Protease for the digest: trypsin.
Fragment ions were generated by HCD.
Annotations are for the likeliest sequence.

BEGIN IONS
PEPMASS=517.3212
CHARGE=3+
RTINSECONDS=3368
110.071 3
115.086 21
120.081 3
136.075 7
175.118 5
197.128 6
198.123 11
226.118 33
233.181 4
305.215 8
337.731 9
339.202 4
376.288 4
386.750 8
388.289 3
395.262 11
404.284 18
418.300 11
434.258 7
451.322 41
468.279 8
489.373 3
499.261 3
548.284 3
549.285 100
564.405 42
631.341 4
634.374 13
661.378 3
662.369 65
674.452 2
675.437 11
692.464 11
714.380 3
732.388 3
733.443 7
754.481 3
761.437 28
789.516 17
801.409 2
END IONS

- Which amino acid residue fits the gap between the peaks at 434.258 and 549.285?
  Gap 115.027: aspartate (D), residue mass 115.027.

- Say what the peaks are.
  y1+ +K[TMTpro] 451.322, y2+ +L 564.405, y3+ +Q 692.464, y4+ +P 789.516, y4++ 395.262, b1+ +[TMTpro]-E 434.258, b2+ +D 549.285, b3+ +I 662.369, b4+ +V 761.437, y3-H2O+ 674.452, y3-NH3+ 675.437, y4-NH3++ 386.750, a3+ 634.374, a4+ 733.443, internal VP 197.128, internal PQ-CO 198.123, internal PQ 226.118, internal PQL 339.202, intact tag 305.215

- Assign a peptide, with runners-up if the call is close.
  [TMTpro]-EDIVPQLK[TMTpro] [very high]

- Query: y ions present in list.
  y1, y2, y3 and y4.